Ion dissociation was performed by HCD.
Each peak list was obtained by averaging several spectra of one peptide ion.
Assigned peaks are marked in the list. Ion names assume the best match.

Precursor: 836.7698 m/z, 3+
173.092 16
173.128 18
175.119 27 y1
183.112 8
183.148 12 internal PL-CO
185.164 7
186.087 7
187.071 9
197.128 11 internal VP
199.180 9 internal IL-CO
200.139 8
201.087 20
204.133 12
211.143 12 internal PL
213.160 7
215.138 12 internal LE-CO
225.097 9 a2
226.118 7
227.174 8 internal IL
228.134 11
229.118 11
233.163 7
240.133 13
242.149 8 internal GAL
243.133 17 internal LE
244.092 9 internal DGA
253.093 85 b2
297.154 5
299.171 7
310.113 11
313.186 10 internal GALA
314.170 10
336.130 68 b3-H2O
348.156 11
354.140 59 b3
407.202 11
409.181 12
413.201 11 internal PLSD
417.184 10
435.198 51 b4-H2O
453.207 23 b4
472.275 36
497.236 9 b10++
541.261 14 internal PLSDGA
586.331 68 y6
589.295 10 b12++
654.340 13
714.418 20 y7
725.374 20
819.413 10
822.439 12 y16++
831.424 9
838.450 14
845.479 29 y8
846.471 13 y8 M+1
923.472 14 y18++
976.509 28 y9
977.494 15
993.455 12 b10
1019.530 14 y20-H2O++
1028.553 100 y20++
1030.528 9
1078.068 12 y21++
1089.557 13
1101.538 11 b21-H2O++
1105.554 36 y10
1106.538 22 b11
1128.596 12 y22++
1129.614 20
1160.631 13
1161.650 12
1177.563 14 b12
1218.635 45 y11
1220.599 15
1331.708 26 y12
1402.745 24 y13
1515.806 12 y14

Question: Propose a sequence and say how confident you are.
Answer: DHTVPLSDGALAILEMMKPLSGGR, secure

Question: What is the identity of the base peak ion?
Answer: At m/z 1028.553 the ion is y20++, which denotes the last 20 residues (PLSDGALAILEMMKPLSGGR), charge 2+.

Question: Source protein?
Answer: Prophage integrase IntA (intA, P32053), residues 279 to 302.